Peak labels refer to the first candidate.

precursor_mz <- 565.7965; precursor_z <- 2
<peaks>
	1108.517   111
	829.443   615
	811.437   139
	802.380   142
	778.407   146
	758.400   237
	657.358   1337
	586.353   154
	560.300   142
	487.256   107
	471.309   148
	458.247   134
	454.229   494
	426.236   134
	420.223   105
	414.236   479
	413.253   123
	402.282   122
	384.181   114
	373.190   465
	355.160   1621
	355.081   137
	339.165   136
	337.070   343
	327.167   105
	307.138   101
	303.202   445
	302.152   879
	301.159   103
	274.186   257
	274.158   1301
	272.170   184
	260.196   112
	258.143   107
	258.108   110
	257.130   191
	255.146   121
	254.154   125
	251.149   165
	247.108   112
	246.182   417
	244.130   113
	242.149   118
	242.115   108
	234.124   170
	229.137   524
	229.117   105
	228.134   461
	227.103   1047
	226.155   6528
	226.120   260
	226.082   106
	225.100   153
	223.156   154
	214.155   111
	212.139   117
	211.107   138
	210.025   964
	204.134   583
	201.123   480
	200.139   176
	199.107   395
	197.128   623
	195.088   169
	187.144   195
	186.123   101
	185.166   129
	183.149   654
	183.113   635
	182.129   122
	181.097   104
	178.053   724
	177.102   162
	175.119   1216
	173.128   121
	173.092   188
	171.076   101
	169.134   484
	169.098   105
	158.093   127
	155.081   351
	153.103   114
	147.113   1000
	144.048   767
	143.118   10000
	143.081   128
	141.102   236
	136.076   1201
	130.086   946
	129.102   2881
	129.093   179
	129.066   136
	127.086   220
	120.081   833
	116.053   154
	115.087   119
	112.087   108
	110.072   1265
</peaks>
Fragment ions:
* 147.113 = y1 +K
* 204.134 = y2 +G
* 303.202 = y3 +V
* 560.300 = y5 +EQ
* 657.358 = y6 +P
* 758.400 = y7 +T
* 829.443 = y8 +A
* 302.152 = b2 +(+57.02)-IM
* 373.190 = b3 +A
* 129.102 = y1-H2O
* 130.086 = y1-NH3
* 186.123 = y2-H2O
* 413.253 = y4-H2O
* 414.236 = y4-NH3
* 811.437 = y8-H2O
* 143.118 = a1
* 274.158 = a2
* 355.160 = internal-PEQ
* 454.229 = internal-PEQV
Leading candidate: (+57.02)-IMATPEQVGK (70%)
Observed mass: 1129.578 Da

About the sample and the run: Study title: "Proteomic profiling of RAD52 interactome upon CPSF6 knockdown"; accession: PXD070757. The sample analysed here came from Homo sapiens. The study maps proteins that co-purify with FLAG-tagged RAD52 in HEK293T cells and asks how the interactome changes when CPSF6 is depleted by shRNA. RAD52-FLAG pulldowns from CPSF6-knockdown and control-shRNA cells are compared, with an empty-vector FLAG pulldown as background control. Sample details: strain: HEK293T; material: cells; genotype: control shRNA; treatment: RAD52-FLAG bait; extract: anti-FLAG immunoprecipitation. enzyme=trypsin. Spectra were acquired by HCD fragmentation; the instrument was Q Exactive.